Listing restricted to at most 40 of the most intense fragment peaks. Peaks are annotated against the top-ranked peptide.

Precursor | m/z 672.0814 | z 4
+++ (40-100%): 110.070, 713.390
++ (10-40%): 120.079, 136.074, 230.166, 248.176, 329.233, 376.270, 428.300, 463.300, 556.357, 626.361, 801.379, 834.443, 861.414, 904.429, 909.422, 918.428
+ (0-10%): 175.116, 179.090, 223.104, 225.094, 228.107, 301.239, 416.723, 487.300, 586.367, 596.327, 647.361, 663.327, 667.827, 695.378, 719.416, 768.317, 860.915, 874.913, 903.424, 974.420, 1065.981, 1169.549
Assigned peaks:
y1: 376.27
y2: 463.30
y3: 626.36
y4: 713.39
b1: 329.23
b2: 428.30
b3: 556.36
b4: 719.42
b5: 834.44
b8: 1169.55
b9++: 663.33
b11++: 801.38
b12++: 874.91
b13++: 918.43
y4-H2O: 695.38
y5-H2O++: 416.72
b13-H2O++: 909.42
a1: 301.24
parent-NH3++++: 667.83
int. SH: 225.09
H immonium: 110.07
F immonium: 120.08
Y immonium: 136.07
whole tag: 230.17
What it could be:
#1 [TMT6plex]-VVQYDGYDRFEFSHSYSK[TMT6plex] [0.99]
Modified residues: a TMT 6/10/11-plex tag on the N-terminus and a TMT 6/10/11-plex tag on K18; Chemical formula: C118[13C]8H179N27[15N]2O36; Monoisotopic mass: 2684.3277 Da; Precursor error: -11.6 ppm; From protein: D-glucuronyl C5-epimerase (Glce, Q9EPS3); Protein positions: 143-160; Species: Mus musculus; Measured neutral mass: 2684.296 Da

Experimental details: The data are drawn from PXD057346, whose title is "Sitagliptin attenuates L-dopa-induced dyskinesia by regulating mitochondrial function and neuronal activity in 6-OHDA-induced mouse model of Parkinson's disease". The sample comes from Mus musculus. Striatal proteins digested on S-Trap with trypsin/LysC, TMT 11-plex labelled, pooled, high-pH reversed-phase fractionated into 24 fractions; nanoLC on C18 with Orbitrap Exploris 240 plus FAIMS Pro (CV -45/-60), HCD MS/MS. Proteins were subjected to digestion with trypsin. The spectra come from Orbitrap Exploris 240, and fragmentation was by HCD.